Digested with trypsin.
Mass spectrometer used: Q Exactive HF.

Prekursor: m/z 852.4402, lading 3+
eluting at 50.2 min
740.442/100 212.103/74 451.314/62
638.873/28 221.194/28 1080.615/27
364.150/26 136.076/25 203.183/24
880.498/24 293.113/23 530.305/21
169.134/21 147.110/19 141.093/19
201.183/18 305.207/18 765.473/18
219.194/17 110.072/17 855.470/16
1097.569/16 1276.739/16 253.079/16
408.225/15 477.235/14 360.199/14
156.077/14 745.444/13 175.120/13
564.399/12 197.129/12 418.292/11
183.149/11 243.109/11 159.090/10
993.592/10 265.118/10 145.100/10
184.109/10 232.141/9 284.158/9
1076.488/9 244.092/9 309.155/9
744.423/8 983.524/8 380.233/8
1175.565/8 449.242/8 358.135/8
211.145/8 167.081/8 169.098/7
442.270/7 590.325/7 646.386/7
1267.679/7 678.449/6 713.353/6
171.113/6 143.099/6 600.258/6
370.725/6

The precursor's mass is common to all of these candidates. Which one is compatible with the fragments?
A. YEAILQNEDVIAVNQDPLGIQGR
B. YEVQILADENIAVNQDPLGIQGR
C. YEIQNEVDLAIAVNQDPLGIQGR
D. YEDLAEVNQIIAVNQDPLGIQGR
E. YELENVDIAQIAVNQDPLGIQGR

Which one? A, YEAILQNEDVIAVNQDPLGIQGR. b and y ions with a match: 16 for A, 12 for B, 12 for C, 12 for D and 12 for E.

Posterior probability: 99%
Peak identities:
y7 740.442
b3 364.150
immonium Y 136.076
b2 293.113
y5 530.305
y8 855.470
y10 1097.569
b4 477.235
y3 360.199
y1 175.120
a2 265.118
y2 232.141
b9 1076.488
y9 983.524
b10 1175.565
a4 449.242
internal-NQD 358.135
b5 590.325
y12 1267.679
y7²⁺ 370.725